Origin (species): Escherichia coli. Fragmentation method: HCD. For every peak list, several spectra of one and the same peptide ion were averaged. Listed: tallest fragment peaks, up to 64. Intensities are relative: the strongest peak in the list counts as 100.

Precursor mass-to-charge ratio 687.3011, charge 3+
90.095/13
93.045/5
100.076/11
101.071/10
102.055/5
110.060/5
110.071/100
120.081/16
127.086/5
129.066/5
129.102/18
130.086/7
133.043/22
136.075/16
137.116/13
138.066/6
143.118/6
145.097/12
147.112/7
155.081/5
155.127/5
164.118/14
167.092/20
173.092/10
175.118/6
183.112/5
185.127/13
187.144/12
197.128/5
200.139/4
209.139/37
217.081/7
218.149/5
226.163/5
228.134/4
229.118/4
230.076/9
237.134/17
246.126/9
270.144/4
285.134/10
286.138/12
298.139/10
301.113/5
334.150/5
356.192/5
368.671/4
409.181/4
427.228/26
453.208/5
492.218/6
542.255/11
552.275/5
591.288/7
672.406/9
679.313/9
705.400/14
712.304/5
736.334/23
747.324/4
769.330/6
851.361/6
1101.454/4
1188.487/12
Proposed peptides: {"HVDTVC(+57.02)ISSYDH(+57.02)DNQR(+57.02)": "60%", "HVD(+57.02)TVC(+57.02)ISSYDHDNQR(+57.02)": "10%", "HVDTVC(+57.02)ISSYD(+57.02)HDNQR(+57.02)": "10%", "HVDTVC(+57.02)ISSYDHD(+57.02)NQR(+57.02)": "5%"}
From protein: Xanthine-guanine phosphoribosyltransferase (gpt, P0A9M5)
Location: 54-69
Protein's organism: Escherichia coli
Annotation (first sequence): immonium H = 110.071; a2 = 209.139; immonium C(cam) = 133.043; b2 = 237.134; immonium Y = 136.075; immonium Q = 101.071; b4 = 453.208; b5 = 552.275; b3-H2O = 334.150; b6 = 712.304